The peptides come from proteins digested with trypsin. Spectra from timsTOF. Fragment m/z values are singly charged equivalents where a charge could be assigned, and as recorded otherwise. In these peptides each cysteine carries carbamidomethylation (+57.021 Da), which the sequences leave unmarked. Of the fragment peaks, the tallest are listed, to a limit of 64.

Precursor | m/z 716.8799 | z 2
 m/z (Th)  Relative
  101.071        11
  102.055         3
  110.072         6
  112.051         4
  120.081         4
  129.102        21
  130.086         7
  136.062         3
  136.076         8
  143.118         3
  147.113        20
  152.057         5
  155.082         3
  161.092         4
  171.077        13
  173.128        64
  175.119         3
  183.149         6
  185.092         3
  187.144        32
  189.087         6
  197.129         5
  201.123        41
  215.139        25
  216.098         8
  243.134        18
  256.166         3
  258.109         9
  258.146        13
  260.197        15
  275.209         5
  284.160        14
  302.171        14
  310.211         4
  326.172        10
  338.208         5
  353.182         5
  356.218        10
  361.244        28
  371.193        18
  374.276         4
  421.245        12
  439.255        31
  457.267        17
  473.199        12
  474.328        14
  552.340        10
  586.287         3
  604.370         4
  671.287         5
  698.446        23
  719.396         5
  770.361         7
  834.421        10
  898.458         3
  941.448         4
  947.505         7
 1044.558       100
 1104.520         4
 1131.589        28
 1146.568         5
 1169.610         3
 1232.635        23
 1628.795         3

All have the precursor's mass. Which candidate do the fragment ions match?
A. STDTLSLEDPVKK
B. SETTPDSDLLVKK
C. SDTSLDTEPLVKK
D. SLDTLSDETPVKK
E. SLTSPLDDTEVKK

E. b and y ions matched in the spectrum: 4 for A, 3 for B, 3 for C, 5 for D and 12 for E.

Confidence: 0.99
Peak annotations:
E immonium	102.055
y1-H2O	129.102
y1-NH3	130.086
y1	147.113
int. TS-CO	161.092
int. TS-H2O	171.077
a2	173.128
int. SP	185.092
int. LT-CO	187.144
int. TS	189.087
int. LT-H2O	197.129
b2	201.123
int. LT	215.139
y2	275.209
b3-H2O	284.160
b3	302.171
int. PLD	326.172
b4-H2O	371.193
y3	374.276
y5	604.370
int. PLDDTE	671.287
y6	719.396
y7	834.421
y8	947.505
y9	1044.558
y10	1131.589
y11	1232.635